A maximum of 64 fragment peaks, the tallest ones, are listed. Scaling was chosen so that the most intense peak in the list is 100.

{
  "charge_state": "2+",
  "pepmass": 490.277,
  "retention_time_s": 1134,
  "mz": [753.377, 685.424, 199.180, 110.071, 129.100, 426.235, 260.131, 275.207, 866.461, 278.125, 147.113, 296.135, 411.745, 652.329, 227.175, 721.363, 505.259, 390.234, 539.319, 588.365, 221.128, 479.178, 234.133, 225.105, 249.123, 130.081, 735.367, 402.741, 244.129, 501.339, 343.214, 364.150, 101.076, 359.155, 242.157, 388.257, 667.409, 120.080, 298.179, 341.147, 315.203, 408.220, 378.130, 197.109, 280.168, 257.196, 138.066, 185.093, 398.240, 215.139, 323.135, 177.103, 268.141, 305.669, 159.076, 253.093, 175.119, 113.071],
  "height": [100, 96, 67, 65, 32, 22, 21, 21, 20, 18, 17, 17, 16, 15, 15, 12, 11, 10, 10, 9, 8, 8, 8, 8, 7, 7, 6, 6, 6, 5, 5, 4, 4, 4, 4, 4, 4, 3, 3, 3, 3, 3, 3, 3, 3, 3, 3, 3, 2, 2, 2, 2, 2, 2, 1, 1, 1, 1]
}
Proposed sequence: IITFN[Deamidated]DKK
Probability correct: 99%
Mods: deamidation on N5
Molecular formula: C45H74N10O14
Theoretical neutral mass: 978.5386 Da
Explained intensity: 47%
Bonds covered: 7 of 7
Stretches of unproven order: none
Marked peaks: 753.377: y6, 199.180: a2, 129.100: y1-H2O, 275.207: y2, 866.461: y7, 147.113: y1, 652.329: y5, 227.175: b2, 505.259: y4, 390.234: y3, 479.178: int TFN[Deamidated]D, 735.367: y6-H2O, 244.129: y4-H2O 2+, 364.150: int TFN[Deamidated], 359.155: int N[Deamidated]DK, 120.080: F immonium, 408.220: b7-H2O 2+, 378.130: int FN[Deamidated]D, 257.196: y2-H2O

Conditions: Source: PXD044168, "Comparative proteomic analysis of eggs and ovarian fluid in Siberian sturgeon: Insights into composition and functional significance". The sample was sourced from Acipenser baerii. Enzyme: trypsin. Acquisition instrument: Orbitrap Exploris 480.